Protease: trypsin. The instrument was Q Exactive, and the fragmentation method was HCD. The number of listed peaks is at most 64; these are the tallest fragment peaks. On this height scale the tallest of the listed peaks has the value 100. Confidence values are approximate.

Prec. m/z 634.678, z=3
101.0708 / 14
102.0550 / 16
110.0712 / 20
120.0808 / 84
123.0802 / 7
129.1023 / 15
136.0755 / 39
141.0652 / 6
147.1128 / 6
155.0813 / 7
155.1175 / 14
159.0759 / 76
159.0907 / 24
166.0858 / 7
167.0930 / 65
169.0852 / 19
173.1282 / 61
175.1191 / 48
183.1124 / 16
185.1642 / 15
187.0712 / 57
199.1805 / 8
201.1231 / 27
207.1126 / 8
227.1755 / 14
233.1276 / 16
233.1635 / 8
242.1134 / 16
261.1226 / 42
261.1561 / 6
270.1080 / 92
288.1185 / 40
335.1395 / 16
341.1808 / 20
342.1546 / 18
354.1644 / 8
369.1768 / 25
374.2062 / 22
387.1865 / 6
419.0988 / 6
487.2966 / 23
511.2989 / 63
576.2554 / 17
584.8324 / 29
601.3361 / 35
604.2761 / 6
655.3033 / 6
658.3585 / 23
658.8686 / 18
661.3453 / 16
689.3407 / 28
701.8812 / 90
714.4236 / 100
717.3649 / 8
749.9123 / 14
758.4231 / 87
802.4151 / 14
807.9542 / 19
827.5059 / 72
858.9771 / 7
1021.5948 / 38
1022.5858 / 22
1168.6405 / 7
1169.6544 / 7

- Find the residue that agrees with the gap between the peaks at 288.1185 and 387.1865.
  They sit 99.0680 apart, and that matches valine (V) (residue mass 99.0684).

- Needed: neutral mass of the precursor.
  1901.012 Da. Working: subtract the proton mass 1.00728 from the m/z, then multiply by 3.

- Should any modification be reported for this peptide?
  Yes, the following: carbamidomethylation on H9.

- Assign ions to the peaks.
  y1 +R (175.1191), y5 (487.2966), y6 +N (601.3361), y7 +L (714.4236), y8 +I (827.5059), y9 +H[Carbamidomethyl] (1021.5948), y9 2+ (511.2989), y10 +F (1168.6405), y10 2+ (584.8324), y11 2+ +F (658.3585), y12 2+ +S (701.8812), y13 2+ +L (758.4231), y14 2+ +V (807.9542), b2 +DA (187.0712), b3 +T (288.1185), b4 +V (387.1865), y13-NH3 2+ (749.9123), b3-H2O (270.1080), b4-H2O (369.1768), a2 (159.0759), int(TV-CO) (173.1282), int(TV-H2O) (183.1124), int(IL-CO) (199.1805), int(TV) (201.1231), int(IL) (227.1755), int(FH[Carbamidomethyl]) (342.1546), int(SFFH[Carbamidomethyl]) (576.2554), imm. H (110.0712), imm. F (120.0808)

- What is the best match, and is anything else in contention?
    DATVLSFFH[Carbamidomethyl]ILNGAALR (fairly high)